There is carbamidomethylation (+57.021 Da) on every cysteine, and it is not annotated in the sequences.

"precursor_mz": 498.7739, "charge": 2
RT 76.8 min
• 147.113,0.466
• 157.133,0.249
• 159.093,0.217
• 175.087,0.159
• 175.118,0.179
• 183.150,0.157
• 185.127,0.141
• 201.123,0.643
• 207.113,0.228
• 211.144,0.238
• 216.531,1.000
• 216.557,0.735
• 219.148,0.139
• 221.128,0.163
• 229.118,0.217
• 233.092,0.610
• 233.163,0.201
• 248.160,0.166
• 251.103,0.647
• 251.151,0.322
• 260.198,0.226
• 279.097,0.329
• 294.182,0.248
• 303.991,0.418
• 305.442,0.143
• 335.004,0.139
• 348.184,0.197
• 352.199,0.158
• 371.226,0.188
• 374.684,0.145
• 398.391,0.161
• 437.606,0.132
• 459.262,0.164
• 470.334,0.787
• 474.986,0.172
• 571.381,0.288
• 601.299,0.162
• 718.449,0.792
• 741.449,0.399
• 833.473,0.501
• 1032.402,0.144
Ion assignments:
mz,ion
147.113,y1+
260.198,y2+
470.334,y4+
571.381,y5+
718.449,y6+
833.473,y7+
279.097,b2+
251.103,a2+
459.262,internal FTPL
Proposed peptide: YDFTPLIK
Match probability: 0.99
Chemical formula: C49H73N9O13
Calculated monoisotopic mass: 995.5328 Da
Intensity explained: 33%

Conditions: The sample material stems from Bos taurus. Conditions of this sample: material: testes parenchyma. Digestion protease: trypsin. Tandem mass spectra were obtained on Q Exactive by means of HCD fragmentation.